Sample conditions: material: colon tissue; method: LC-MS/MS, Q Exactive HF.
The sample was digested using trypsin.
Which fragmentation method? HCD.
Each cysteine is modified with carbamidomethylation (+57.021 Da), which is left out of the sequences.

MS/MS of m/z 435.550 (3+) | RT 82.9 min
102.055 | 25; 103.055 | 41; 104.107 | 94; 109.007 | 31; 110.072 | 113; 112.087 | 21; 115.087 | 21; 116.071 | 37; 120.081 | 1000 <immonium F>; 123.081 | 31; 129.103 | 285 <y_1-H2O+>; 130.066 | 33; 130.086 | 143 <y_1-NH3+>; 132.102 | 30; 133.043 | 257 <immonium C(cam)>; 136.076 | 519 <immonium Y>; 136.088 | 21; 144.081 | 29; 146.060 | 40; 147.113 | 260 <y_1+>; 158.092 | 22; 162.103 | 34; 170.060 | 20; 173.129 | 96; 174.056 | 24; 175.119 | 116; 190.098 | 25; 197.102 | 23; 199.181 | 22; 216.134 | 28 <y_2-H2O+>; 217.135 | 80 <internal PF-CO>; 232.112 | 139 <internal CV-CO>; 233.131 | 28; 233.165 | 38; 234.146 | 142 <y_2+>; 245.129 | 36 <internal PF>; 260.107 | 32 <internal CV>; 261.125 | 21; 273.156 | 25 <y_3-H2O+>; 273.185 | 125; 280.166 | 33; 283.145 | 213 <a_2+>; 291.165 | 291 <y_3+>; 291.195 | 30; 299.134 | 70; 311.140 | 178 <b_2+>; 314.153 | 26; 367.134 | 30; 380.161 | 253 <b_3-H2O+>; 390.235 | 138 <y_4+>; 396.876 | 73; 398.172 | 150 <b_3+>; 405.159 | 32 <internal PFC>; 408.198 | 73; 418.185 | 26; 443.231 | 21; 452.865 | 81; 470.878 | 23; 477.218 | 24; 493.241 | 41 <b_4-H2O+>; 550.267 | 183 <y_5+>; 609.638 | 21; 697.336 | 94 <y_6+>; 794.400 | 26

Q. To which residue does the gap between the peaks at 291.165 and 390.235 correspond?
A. The peaks are 99.070 apart, matching valine (V) with residue mass 99.068.

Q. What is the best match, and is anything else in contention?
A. YFSLPFCVGSK
Probability correct: 99%

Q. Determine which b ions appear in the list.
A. b2 and b3.